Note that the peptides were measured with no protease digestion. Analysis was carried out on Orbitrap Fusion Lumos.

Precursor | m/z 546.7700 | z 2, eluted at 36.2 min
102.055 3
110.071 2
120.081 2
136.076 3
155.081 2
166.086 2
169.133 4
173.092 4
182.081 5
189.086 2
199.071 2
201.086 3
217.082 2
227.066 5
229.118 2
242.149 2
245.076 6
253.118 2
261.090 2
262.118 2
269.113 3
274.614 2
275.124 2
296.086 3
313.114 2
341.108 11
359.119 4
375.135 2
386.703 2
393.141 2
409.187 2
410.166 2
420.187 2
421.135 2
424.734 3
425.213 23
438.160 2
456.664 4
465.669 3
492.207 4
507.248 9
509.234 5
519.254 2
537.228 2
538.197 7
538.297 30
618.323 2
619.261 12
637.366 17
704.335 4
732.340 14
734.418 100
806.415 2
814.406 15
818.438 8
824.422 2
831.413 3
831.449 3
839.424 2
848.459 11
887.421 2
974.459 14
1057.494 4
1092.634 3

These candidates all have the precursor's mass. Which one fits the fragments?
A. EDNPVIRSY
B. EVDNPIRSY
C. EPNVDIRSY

Candidate A. Per candidate, the matched b and y ions number 11 for A, 6 for B and 5 for C.

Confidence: confident, 99%
Peaks accounted for: 102.055: a1, 136.076: Imm-Y, 182.081: y1, 217.082: a2, 227.066: b2-H2O, 245.076: b2, 269.113: y2, 341.108: b3-H2O, 359.119: b3, 424.734: y7++, 425.213: y3, 438.160: b4-H2O, 537.228: b5-H2O, 538.297: y4, 637.366: y5, 734.418: y6, 806.415: b7-H2O, 824.422: b7, 848.459: y7